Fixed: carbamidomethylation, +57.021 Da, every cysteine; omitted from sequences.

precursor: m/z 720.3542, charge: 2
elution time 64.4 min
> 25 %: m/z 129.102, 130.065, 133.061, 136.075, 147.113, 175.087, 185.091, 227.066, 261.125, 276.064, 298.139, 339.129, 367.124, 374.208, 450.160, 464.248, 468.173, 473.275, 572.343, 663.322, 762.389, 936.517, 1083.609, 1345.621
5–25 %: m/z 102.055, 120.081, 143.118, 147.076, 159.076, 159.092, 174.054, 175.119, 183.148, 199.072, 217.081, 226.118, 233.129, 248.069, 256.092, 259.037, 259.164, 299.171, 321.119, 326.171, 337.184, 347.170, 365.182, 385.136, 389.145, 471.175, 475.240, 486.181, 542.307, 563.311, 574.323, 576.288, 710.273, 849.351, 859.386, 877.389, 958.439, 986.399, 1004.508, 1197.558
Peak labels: 147.113 is y1 +K, 365.182 is y2 +W[+31.9898], 464.248 is y3 +V, 563.311 is y4 +V, 936.517 is y7 +PYI, 877.389 is b8, 129.102 is y1-H2O, 347.170 is y2-H2O, 227.066 is b2-H2O, 385.136 is b4-H2O, 486.181 is b5-H2O, 859.386 is b8-H2O, 958.439 is b9-H2O, 102.055 is a1, 217.081 is a2, 374.208 is int(PYI), 473.275 is int(PYIV), 572.343 is int(PYIVV), 136.075 is Imm-Y, 159.092 is Imm-W
Best match: EDGTTPYIVVW[+31.9898]K [40%]
Observed mass: 1438.694 Da

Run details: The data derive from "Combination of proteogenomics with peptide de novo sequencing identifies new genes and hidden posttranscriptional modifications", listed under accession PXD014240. Species: Sordaria macrospora. Sample conditions: strain: R19027 (wild type); genotype: wild type; genome: PRJNA391581; material: mycelium; time: 7 days; medium: BMM liquid medium; method: trypsin digestion, pH 8. The peptides result from digestion with trypsin.